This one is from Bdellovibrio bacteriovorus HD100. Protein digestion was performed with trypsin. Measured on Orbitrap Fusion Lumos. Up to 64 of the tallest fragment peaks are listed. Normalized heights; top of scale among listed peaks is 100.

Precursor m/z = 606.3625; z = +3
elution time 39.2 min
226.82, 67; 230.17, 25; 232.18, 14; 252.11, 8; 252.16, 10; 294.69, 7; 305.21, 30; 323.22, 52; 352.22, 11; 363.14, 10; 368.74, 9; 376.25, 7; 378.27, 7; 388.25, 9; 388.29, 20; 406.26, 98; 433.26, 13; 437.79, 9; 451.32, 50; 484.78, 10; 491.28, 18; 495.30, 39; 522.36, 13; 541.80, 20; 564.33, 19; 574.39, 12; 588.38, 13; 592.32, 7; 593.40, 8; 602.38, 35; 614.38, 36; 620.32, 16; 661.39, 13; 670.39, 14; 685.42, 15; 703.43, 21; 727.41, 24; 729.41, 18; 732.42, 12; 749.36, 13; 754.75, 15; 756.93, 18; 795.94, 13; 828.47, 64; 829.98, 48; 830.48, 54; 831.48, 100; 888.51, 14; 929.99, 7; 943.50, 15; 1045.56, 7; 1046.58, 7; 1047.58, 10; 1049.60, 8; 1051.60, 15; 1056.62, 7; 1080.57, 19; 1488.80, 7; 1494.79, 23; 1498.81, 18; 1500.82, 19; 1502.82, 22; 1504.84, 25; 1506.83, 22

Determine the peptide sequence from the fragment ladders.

The precursor sits at m/z 606.3625 with charge 3+, so the neutral mass is 1816.066 Da.

The y ladder begins at 19.018 (water plus a proton) and is read from the C-terminus:
y1 451.32: +432.30 = K(+304.21)
y2 614.38: +163.06 = Y
y3 729.41: +115.03 = D
y4 828.47: +99.06 = V
y5 943.50: +115.03 = D
y6 1080.57: +137.07 = H
From: last y ion; to: whole peptide (MH+); difference: 736.50 = K(+304.21) with the terminal +304.21

The spectrum matches (+304.21)-K(+304.21)HDVDYK(+304.21), whose calculated mass is 1816.066 Da.

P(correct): 0.99
Ions assigned:
305.21  intact tag
437.79  b2^2
451.32  y1
495.30  b3^2
614.38  y2
729.41  y3
828.47  y4
943.50  y5
1080.57  y6